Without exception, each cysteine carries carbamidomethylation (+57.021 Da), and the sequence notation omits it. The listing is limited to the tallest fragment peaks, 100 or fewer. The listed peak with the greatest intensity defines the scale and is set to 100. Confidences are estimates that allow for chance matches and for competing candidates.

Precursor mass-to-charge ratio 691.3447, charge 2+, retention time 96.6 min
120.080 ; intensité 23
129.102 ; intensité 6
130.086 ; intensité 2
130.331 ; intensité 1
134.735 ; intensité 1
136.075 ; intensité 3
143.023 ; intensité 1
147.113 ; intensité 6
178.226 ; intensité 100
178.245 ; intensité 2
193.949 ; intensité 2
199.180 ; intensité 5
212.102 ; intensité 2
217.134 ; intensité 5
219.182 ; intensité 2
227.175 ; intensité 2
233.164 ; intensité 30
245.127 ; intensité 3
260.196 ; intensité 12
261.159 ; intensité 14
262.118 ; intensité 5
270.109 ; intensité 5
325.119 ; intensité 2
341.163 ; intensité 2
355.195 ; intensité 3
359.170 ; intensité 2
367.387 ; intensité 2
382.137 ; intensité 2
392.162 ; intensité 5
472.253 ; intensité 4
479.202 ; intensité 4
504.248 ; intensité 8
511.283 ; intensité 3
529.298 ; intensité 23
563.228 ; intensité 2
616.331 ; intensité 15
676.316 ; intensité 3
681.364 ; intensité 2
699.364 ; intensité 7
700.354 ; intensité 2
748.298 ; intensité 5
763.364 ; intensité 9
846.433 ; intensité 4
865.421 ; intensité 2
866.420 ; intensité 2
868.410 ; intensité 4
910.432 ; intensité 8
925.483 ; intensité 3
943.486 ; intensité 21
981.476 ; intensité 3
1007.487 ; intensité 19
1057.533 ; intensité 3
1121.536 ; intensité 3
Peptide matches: {"LFNPFM[+15.9949]SPGDLK": 0.99}
Formula: C64H96N14O18S; Precursor mass error: +0.1 ppm; Explained intensity: 60%; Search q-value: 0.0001; Neutral mass: 1380.675 Da
Explained peaks: [(147.11, "y1"), (260.20, "y2"), (529.30, "y5"), (616.33, "y6"), (763.36, "y7"), (910.43, "y8"), (1007.49, "y9"), (504.25, "y9²⁺"), (1121.54, "y10"), (261.16, "b2"), (472.25, "b4"), (129.10, "y1-H2O"), (130.09, "y1-NH3"), (511.28, "y5-H2O"), (699.36, "y7-CH4SO"), (846.43, "y8-CH4SO"), (943.49, "y9-CH4SO"), (1057.53, "y10-CH4SO"), (233.16, "a2"), (212.10, "internal NP"), (217.13, "internal PF-CO"), (245.13, "internal PF"), (262.12, "internal FN"), (270.11, "internal PGD"), (359.17, "internal FNP"), (392.16, "internal PFM[+15.9949]"), (120.08, "imm(F)")]

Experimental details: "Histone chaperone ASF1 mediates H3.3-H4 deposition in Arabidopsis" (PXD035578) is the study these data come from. Source species: Arabidopsis thaliana. Experimental condition: strain: Col-0; method: IP-MS, 140 min gradient, Orbitrap. Digestion enzyme: trypsin. The data were collected using HCD fragmentation.